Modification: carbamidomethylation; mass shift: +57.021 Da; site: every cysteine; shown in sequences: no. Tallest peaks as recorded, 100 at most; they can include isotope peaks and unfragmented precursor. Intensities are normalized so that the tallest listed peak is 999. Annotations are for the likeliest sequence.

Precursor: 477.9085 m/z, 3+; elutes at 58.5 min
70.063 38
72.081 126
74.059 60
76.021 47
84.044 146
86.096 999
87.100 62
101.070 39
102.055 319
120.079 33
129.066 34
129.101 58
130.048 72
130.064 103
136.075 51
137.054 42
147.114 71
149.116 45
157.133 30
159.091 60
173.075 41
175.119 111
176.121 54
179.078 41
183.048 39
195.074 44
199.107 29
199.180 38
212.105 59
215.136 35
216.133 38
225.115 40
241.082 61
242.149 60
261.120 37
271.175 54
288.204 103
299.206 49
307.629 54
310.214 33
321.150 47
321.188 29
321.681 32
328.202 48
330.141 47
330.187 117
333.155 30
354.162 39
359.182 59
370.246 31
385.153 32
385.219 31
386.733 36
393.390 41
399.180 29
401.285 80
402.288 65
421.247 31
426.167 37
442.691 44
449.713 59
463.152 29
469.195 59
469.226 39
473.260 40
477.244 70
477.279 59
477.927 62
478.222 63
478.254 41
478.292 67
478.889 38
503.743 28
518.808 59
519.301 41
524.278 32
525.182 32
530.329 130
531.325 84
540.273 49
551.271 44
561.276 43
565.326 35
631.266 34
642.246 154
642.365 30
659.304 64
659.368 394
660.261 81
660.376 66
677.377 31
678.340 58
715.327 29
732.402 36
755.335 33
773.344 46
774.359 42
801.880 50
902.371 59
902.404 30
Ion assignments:
175.119 → y1
288.204 → y2
401.285 → y3
530.329 → y4
659.368 → y5
330.187 → y5²⁺
386.733 → y6²⁺
660.261 → b5
773.344 → b6
902.404 → b7
271.175 → y2-NH3
321.188 → y5-H2O²⁺
321.681 → y5-NH3²⁺
241.082 → b2-NH3
642.246 → b5-H2O
755.335 → b6-H2O
102.055 → a1
74.059 → Imm-T
84.044 → Imm-E-H2O
86.096 → Imm-L/I
101.070 → Imm-Q
159.091 → Imm-W
87.100 → Imm-L/I+i
660.376 → y5+i
Sequence: EQWDTIEELIR
How sure: very high, 99%
PTMs: none
Elemental formula: C63H98N16O22
Backbone bonds with an ion: 6 of 10
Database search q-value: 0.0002
Precursor neutral mass: 1430.704 Da
Stretches of unproven order: E1-T5

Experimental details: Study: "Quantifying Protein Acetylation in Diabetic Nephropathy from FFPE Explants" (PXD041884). Taxonomy: Homo sapiens. Sample details: material: kidney explant tissue (formalin-fixed paraffin-embedded); clinical group: non-diabetic control. Protease: trypsin. Note that the data were acquired on 6550 iFunnel Q-TOF LC/MS with CID fragmentation.